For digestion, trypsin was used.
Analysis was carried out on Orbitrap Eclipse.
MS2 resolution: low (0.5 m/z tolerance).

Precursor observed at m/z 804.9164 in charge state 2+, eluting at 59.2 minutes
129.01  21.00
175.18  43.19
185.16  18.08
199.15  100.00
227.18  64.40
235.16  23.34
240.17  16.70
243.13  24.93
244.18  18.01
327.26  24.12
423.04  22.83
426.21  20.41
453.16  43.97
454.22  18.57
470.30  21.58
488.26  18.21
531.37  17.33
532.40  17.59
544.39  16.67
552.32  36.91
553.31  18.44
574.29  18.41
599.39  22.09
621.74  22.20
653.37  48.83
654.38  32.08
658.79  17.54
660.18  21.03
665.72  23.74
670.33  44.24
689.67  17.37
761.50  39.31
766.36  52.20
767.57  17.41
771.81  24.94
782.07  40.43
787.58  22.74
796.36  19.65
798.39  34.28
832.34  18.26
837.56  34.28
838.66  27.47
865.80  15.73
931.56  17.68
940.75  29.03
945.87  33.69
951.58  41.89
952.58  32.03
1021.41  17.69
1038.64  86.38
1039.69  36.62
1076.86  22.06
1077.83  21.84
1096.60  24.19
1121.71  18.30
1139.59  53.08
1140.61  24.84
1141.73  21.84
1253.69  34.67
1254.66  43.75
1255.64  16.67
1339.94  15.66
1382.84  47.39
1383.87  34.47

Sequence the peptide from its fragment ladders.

Precursor at m/z 804.9164 and 2+, hence neutral mass 1607.818 Da.

y ladder, starting at 19.018 for water plus a proton, read from the C-terminus:
y1 175.18: +156.16 = R
y3 453.16: +277.98 = a mass that would fit D + Y, or F + M, or M + M(+15.99)
y4 552.32: +99.16 = V
y5 653.37: +101.05 = T
y6 766.36: +112.99 = L/I
y7 837.56: +71.20 = A
y8 951.58: +114.02 = N
y9 1038.64: +87.06 = S
y10 1139.59: +100.95 = T
y11 1253.69: +114.10 = N
y12 1382.84: +129.15 = E
Last y ion to MH+: 225.99 = a mass that would fit E + P, or L/I + L/I

b series, reading in from the N-terminus, initial value a proton (1.007):
b2 227.18: +226.17 = a mass that would fit E + P, or L/I + L/I
b4 470.30: +243.12 = a mass that would fit D + K/Q, or E + N, or G + W, or R + S

Reading, N- to C-terminus: [226.17 Da]ENTSNALTV[277.98 Da]R (unresolved stretches are given as masses). L stands for leucine or isoleucine, which have the same mass.

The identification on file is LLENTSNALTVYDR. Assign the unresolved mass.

226.17: LL, 226.168 by calculation
277.98: YD, 278.090 by calculation
Total: 1607.816 Da calculated, 1607.818 Da from the precursor.

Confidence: 99%
Marked peaks: 175.18: y1, 453.16: y3, 552.32: y4, 653.37: y5, 766.36: y6, 837.56: y7, 951.58: y8, 1038.64: y9, 1139.59: y10, 1253.69: y11, 1382.84: y12, 227.18: b2, 470.30: b4, 199.15: a2, 454.22: y3 iso1, 952.58: y8 iso1, 1039.69: y9 iso1, 1140.61: y10 iso1, 1383.87: y12 iso1